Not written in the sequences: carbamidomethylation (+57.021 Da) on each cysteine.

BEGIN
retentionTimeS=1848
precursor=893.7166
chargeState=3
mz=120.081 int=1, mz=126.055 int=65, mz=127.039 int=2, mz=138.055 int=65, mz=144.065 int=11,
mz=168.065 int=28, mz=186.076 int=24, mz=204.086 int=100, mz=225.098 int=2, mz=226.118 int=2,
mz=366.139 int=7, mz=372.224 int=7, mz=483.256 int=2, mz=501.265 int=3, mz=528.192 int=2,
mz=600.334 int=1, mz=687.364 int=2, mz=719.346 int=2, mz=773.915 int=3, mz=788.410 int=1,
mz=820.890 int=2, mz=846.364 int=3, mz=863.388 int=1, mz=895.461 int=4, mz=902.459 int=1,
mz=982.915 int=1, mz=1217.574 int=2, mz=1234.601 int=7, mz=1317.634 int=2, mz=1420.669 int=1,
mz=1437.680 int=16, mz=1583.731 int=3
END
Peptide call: FANNTSVEPQK with an N-glycan of composition HexNAc4Hex3Fuc1 (+1444.534 Da) (unlocalised) [very likely, 90%]
Assignments: 372.22 is y3 +PQK; 501.27 is y4 +E; 600.33 is y5 +V; 687.36 is y6 +S; 788.41 is y7 +T; 902.46 is y8 +N; 863.39 is b8; 483.26 is y4-H2O; 846.36 is b8-NH3; 138.06 is oxonium HexNAc fragment; 144.07 is oxonium HexNAc fragment; 168.07 is oxonium HexNAc-2H2O; 186.08 is oxonium HexNAc-H2O; 204.09 is oxonium HexNAc; 366.14 is oxonium HexHexNAc; 528.19 is oxonium Hex2HexNAc; 719.35 is Y1++; 820.89 is Y2++; 1234.60 is Y0; 1437.68 is Y1; 1583.73 is Y1+Fuc; 226.12 is internal-PQ; 120.08 is Imm-F

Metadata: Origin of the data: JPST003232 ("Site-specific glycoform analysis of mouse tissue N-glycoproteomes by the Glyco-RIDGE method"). Organism(s): Mus musculus. Tissue proteins digested, glycopeptides enriched and desialylated (sialidase), optionally fractionated on ODS; analysed on monolithic column nanoLC with LTQ Orbitrap Velos, data-dependent HCD. Sample conditions: material: pancreas. Proteolysis was carried out with trypsin. Instrument for these spectra: LTQ Orbitrap Velos.